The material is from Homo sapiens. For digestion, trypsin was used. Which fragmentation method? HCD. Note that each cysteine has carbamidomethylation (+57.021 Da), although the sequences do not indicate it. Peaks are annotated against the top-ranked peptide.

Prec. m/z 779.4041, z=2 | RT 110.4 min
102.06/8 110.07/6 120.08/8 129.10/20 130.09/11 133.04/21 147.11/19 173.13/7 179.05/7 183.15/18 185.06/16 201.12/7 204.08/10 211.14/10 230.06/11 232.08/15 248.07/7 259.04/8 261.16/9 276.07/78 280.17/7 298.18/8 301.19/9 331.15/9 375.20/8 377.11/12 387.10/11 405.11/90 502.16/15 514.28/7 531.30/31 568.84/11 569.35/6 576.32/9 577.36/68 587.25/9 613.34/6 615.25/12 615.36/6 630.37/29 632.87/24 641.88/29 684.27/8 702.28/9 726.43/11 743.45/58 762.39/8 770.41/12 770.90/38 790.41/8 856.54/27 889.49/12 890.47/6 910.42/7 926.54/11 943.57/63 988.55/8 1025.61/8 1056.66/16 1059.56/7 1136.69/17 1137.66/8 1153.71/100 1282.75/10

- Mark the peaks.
  * 147.11 = y1
* 261.16 = y2
* 375.20 = y3
* 531.30 = y4
* 630.37 = y5
* 743.45 = y6
* 856.54 = y7
* 943.57 = y8
* 1056.66 = y9
* 1153.71 = y10
* 577.36 = y10++
* 1282.75 = y11
* 641.88 = y11++
* 276.07 = b2
* 405.11 = b3
* 502.16 = b4
* 615.25 = b5
* 702.28 = b6
* 129.10 = y1-H2O
* 130.09 = y1-NH3
* 514.28 = y4-NH3
* 613.34 = y5-NH3
* 726.43 = y6-NH3
* 926.54 = y8-NH3
* 1136.69 = y10-NH3
* 568.84 = y10-NH3++
* 632.87 = y11-H2O++
* 387.10 = b3-H2O
* 684.27 = b6-H2O
* 133.04 = a1
* 248.07 = a2
* 377.11 = a3
* 587.25 = a5
* 770.41 = precursor-H2O++
* 770.90 = precursor-NH3++
* 173.13 = int(LS-CO)
* 183.15 = int(PL-CO)
* 201.12 = int(LS)
* 211.14 = int(PL)
* 280.17 = int(PLS-H2O)
* 298.18 = int(PLS)
* 102.06 = immonium E

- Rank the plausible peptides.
  CDEPLSILVRNNK - secure

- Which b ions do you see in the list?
  b2, b3, b4, b5 and b6.

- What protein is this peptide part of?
  Ubiquitin-like protein ISG15 (ISG15, P05161), residues 78 to 90.

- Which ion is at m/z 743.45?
  At m/z 743.45 the ion is y6, which denotes the last 6 residues (LVRNNK), charge 1+.

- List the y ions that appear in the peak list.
  y1, y2, y3, y4, y5, y6, y7, y8, y9, y10 and y11.